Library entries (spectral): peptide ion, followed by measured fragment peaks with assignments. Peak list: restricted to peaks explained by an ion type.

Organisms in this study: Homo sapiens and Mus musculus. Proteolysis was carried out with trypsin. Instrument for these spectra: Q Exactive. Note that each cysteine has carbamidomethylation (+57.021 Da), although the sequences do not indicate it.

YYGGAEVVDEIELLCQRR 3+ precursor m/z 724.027
#1 1070.564;43 y8-NH3
#2 1004.499;166 y17++ 13C
#3 1003.999;123 y17++
#4 974.523;32 y7
#5 922.470;999 y16++
#6 894.457;136 y15++ 13C
#7 893.956;93 y15++
#8 865.454;82 y14++
#9 830.434;104 y13++ 13C
#10 829.931;90 y13++
#11 765.410;63 y12++
#12 715.878;51 y11++
#13 608.827;111 y9++
#14 544.305;30 y8++
#15 327.133;57 b2
#16 299.138;377 a2
#17 278.115;40 internal YGG
#18 175.119;77 y1
Estimated confidence: almost certain, 99%

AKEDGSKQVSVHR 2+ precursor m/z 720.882
#1 1112.567;642 y10
#2 997.556;747 y9
#3 725.410;709 y6
#4 711.873;736 p-H2O++
#5 685.356;474 y12++
#6 621.315;999 y11++
#7 312.178;413 y2
#8 175.118;666 y1
Estimated confidence: almost certain, 99%